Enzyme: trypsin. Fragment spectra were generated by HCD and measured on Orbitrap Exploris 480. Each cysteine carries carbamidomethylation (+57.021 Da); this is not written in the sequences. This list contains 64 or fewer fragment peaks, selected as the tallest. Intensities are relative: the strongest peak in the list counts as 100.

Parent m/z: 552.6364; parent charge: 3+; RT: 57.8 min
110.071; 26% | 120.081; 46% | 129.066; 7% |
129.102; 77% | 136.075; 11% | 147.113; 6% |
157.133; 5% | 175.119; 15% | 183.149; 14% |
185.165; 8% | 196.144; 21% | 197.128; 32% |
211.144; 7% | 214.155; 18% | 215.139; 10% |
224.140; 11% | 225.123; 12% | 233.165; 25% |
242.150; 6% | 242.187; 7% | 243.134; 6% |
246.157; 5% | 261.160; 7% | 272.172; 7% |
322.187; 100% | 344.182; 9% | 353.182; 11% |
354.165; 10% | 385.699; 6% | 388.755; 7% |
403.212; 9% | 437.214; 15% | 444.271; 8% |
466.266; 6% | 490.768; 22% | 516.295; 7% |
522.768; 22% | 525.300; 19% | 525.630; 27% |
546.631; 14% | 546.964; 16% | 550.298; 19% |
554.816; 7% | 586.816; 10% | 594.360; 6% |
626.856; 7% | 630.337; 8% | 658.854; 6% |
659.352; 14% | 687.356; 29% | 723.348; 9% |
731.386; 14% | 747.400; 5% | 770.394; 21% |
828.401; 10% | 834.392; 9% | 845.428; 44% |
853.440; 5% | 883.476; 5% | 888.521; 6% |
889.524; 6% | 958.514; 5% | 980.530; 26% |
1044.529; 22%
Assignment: QLELKPIM[Oxidation]HLDFR (prob. 0.99)
Formula: C75H122N20O20S
Calculated mass: 1654.8865 Da
Intensity explained: 59%
Precursor neutral mass: 1654.887 Da
Termini: one end was not made by the enzyme
Ions assigned: 175.119 is y1 | 322.187 is y2 | 437.214 is y3 | 550.298 is y4 | 687.356 is y5 | 344.182 is y5²⁺ | 834.392 is y6 | 1044.529 is y8 | 522.768 is y8²⁺ | 586.816 is y9²⁺ | 242.150 is b2 | 770.394 is y6-CH4SO | 883.476 is y7-CH4SO | 980.530 is y8-CH4SO | 490.768 is y8-CH4SO²⁺ | 554.816 is y9-CH4SO²⁺ | 224.140 is b2-H2O | 225.123 is b2-NH3 | 353.182 is b3-H2O | 354.165 is b3-NH3 | 466.266 is b4-H2O | 594.360 is b5-H2O | 658.854 is b11-H2O²⁺ | 659.352 is b11-NH3²⁺ | 214.155 is a2 | 546.631 is parent-H2O³⁺ | 546.964 is parent-NH3³⁺ | 183.149 is internal PI-CO | 211.144 is internal PI | 215.139 is internal LE-CO | 242.187 is internal LK | 243.134 is internal LE | 723.348 is internal PIM[Oxidation]HLD | 110.071 is H immonium | 120.081 is F immonium